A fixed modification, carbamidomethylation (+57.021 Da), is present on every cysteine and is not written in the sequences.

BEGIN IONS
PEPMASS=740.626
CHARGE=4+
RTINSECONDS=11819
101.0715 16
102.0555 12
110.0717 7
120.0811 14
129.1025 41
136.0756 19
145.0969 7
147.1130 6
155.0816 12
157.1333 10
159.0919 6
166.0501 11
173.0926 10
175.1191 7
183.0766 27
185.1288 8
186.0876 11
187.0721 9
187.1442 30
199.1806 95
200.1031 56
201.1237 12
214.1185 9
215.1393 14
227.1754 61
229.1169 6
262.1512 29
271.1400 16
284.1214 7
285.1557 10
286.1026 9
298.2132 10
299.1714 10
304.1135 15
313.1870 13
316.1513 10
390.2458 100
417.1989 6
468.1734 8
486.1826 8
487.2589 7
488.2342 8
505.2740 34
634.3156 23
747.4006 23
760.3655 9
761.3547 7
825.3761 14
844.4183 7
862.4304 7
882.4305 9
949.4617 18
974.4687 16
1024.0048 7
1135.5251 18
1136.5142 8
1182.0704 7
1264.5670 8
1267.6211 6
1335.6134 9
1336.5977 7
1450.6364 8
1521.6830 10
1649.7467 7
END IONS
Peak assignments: imm Q 101.0715, imm E 102.0555, y1-H2O 129.1025, internal AT-CO 145.0969, y1 147.1130, internal AT-H2O 155.0816, internal LA-CO 157.1333, internal AT 173.0926, internal LA 185.1288, internal NA 186.0876, internal AD 187.0721, a2 199.1806, internal AQ 200.1031, internal DL-CO 201.1237, internal VN 214.1185, b2 227.1754, internal DL 229.1169, internal AQA 271.1400, internal VNA 285.1557, internal TSD-H2O 286.1026, b3 298.2132, internal NAI 299.1714, internal TSD 304.1135, internal LAQ 313.1870, internal SDL 316.1513, y3 390.2458, internal TSDL 417.1989, y4-H2O 487.2589, y4 505.2740, y5 634.3156, y6 747.4006, y15²⁺ 825.3761, y7-H2O 844.4183, y7 862.4304, y8 949.4617, y18²⁺ 974.4687, y19²⁺ 1024.0048, y10 1135.5251, y11 1264.5670, y24²⁺ 1267.6211, y12 1335.6134, y13 1450.6364, y14 1521.6830, y15 1649.7467
Candidate: ILAQATSDLVNAIKADAEGESDLEN(+0.98)SRK
Est. probability: 99%
Competing matches: none
PTMs: deamidation on N25
Chemical formula: C123H207N35O49
Calculated monoisotopic mass: 2958.4782 Da
Explained intensity: 77%
Cleavages seen: 18 of 27
Organism: Homo sapiens
Residues the ladder does not order: A5-L9, N11-I13, G19-E20, S26-R27

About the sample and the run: Species: Homo sapiens. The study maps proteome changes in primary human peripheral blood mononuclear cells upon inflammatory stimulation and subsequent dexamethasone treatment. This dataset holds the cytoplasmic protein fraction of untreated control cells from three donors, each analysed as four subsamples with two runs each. Conditions of this sample: material: peripheral blood mononuclear cells; treatment: untreated control; extract: cytoplasmic proteins; method: LC-MS/MS, Q Exactive. The proteins underwent trypsin digestion. Fragmentation technique: HCD.